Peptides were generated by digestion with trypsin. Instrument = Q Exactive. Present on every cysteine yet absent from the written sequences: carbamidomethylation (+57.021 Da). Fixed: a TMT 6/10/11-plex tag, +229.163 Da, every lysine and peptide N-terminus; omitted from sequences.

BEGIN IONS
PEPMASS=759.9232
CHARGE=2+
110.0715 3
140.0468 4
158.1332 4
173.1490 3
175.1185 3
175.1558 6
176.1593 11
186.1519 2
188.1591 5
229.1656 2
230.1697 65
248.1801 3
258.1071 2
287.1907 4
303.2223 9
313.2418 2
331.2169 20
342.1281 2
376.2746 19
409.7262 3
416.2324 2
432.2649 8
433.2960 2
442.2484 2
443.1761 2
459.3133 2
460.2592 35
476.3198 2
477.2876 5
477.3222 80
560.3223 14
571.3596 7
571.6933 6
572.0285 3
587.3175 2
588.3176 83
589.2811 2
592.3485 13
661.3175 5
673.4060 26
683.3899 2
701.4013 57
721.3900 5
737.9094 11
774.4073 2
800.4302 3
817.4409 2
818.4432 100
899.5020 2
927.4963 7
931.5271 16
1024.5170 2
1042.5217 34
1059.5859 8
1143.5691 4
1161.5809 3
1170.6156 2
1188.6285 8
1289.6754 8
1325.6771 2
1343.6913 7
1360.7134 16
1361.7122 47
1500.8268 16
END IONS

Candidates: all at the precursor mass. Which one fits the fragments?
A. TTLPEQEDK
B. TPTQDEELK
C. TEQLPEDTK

C - TEQLPEDTK.

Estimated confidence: 99%
Fragment matches: y5 (818.4432), b3 (588.3176), y2 (477.3222), whole tag (230.1697), b4 (701.4013), b2 (460.2592), b7 (1042.5217), a4 (673.4060), b1 (331.2169), y1 (376.2746), y6 (931.5271), a3 (560.3223), y3 (592.3485), a1 (303.2223), a2 (432.2649), y7 (1059.5859), y8 (1188.6285), b6 (927.4963), y4 (721.3900), b8 (1143.5691), y5-H2O (800.4302), y5(2+) (409.7262), b2-H2O (442.2484), int. PED (342.1281), int. EQ (258.1071), int. PEDT (443.1761), y8-H2O (1170.6156), y2-H2O (459.3133), b4-H2O (683.3899), a6 (899.5020), b7-H2O (1024.5170)